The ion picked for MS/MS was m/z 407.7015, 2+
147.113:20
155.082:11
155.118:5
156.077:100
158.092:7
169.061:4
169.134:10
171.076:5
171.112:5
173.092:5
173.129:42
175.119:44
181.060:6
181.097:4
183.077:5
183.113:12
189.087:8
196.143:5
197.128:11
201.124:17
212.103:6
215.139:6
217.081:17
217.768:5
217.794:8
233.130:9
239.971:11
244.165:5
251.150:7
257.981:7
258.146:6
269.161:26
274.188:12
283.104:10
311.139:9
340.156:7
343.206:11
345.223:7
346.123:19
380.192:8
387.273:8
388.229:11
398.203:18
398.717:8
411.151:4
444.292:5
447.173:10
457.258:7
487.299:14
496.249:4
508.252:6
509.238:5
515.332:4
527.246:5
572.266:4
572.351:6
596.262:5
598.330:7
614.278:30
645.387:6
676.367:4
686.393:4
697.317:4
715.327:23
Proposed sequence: VTSEELH (firm)
Monoisotopic mass: 813.3868 Da
Explained intensity: 50%
Backbone bonds with an ion: 6 of 6
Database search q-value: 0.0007
Neutral mass: 813.388 Da
Termini: one end was not made by the enzyme
Order not fixed by the main ion series: none
Peak assignments:
156.08: y(1)+
171.08: internal TS-H2O
173.13: a(2)+
183.11: b(2)-H2O+
189.09: internal TS
201.12: b(2)+
217.08: internal SE
251.15: y(2)-H2O+
269.16: y(2)+
346.12: internal SEE
380.19: y(3)-H2O+
398.20: y(3)+
447.17: internal TSEE
509.24: y(4)-H2O+
527.25: y(4)+
596.26: y(5)-H2O+
614.28: y(5)+
697.32: y(6)-H2O+
715.33: y(6)+

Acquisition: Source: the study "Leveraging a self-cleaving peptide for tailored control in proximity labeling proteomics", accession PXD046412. Sample organism: Homo sapiens. Digestion enzyme: trypsin. Spectra were acquired on Q Exactive HF. These are deconvoluted peaks, so an ion of higher charge, the precursor included, can appear at its 1+ m/z.